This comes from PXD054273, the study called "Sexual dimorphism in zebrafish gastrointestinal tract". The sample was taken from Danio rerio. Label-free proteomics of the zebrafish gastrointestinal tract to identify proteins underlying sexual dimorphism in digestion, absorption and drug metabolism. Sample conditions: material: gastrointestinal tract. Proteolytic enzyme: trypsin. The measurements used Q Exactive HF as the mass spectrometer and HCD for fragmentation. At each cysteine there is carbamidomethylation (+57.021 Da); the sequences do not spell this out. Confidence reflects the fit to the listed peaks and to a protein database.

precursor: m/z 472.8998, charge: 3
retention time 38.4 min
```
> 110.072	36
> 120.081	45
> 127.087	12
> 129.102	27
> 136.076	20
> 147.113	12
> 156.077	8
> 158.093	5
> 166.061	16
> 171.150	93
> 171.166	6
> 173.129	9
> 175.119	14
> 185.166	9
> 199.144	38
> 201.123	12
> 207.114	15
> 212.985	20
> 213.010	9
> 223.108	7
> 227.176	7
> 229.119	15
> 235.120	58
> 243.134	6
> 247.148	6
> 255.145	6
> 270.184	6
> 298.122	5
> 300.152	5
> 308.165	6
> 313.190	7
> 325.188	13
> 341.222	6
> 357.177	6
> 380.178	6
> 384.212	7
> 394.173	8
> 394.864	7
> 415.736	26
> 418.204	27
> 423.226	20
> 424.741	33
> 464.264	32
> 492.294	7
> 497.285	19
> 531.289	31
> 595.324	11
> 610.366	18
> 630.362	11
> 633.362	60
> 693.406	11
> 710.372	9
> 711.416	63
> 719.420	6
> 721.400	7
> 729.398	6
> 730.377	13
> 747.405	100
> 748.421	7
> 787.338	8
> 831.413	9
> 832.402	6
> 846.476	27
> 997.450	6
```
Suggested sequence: FSHFMHVIAGDR
Match confidence: fairly high
Next best: nothing close
Elemental formula: C64H93N19O16S | Monoisotopic mass: 1415.6768 Da | Precursor mass error: +0.5 ppm | Intensity explained: 18% | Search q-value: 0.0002 | Stretches of unproven order: F1-S2, H3-M5, A9-D11
Explained peaks:
```
> 110.072	36 "immonium H"
> 120.081	45 "immonium F"
> 127.087	12 "?"
> 129.102	27 "?"
> 136.076	20 "?"
> 147.113	12 "?"
> 156.077	8 "?"
> 158.093	5 "y1-NH3+"
> 166.061	16 "?"
> 171.150	93 "?"
> 171.166	6 "?"
> 173.129	9 "?"
> 175.119	14 "y1+"
> 185.166	9 "?"
> 199.144	38 "?"
> 201.123	12 "?"
> 207.114	15 "a2+"
> 212.985	20 "?"
> 213.010	9 "?"
> 223.108	7 "?"
> 227.176	7 "?"
> 229.119	15 "?"
> 235.120	58 "?"
> 243.134	6 "?"
> 247.148	6 "?"
> 255.145	6 "?"
> 270.184	6 "?"
> 298.122	5 "?"
> 300.152	5 "?"
> 308.165	6 "?"
> 313.190	7 "?"
> 325.188	13 "?"
> 341.222	6 "?"
> 357.177	6 "?"
> 380.178	6 "?"
> 384.212	7 "y7++"
> 394.173	8 "b6++"
> 394.864	7 "y10+++"
> 415.736	26 "?"
> 418.204	27 "y4+"
> 423.226	20 "?"
> 424.741	33 "?"
> 464.264	32 "?"
> 492.294	7 "?"
> 497.285	19 "?"
> 531.289	31 "y5+"
> 595.324	11 "?"
> 610.366	18 "?"
> 630.362	11 "y6+"
> 633.362	60 "?"
> 693.406	11 "?"
> 710.372	9 "?"
> 711.416	63 "?"
> 719.420	6 "?"
> 721.400	7 "?"
> 729.398	6 "?"
> 730.377	13 "?"
> 747.405	100 "?"
> 748.421	7 "?"
> 787.338	8 "b6+"
> 831.413	9 "?"
> 832.402	6 "?"
> 846.476	27 "?"
> 997.450	6 "?"
```